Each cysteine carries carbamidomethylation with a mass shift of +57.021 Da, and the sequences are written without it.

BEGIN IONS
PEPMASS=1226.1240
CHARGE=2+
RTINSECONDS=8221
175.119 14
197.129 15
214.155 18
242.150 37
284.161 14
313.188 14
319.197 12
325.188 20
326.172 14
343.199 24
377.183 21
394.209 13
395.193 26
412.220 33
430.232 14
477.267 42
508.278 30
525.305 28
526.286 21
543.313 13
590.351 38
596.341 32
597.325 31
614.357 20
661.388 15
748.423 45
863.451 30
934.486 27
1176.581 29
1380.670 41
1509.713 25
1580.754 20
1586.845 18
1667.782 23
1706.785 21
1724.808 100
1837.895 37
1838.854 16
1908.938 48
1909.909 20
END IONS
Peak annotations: 319.197 [y3], 477.267 [y5], 590.351 [y6], 661.388 [y7], 748.423 [y8], 863.451 [y9], 934.486 [y10], 1176.581 [y12], 1380.670 [y14], 1509.713 [y15], 1580.754 [y16], 1667.782 [y17], 1724.808 [y18], 1837.895 [y19], 1908.938 [y20], 242.150 [b2], 343.199 [b3], 430.232 [b4], 543.313 [b5], 614.357 [b6], 1706.785 [y18-H2O], 325.188 [b3-H2O], 326.172 [b3-NH3], 412.220 [b4-H2O], 525.305 [b5-H2O], 526.286 [b5-NH3], 596.341 [b6-H2O], 597.325 [b6-NH3], 214.155 [a2]
Rank 1: QLTSIAIGSAEGFNQADSALGTATK (near certain)
Mods: none; Theoretical neutral mass: 2450.2289 Da; Bonds covered: 18 of 24; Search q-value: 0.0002; From protein: Dynein heavy chain, cytoplasmic (dhc-1, Q19020); Position in protein: 4013-4037; Residues the ladder does not order: Q1-L2, G12-F13, N14-Q15, G21-T22, A23-K25

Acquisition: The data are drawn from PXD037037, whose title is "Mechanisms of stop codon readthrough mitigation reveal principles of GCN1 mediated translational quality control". Species in the dataset: Caenorhabditis elegans and Homo sapiens. Protein cleavage by trypsin. Instrument: Q Exactive HF; fragmentation: HCD.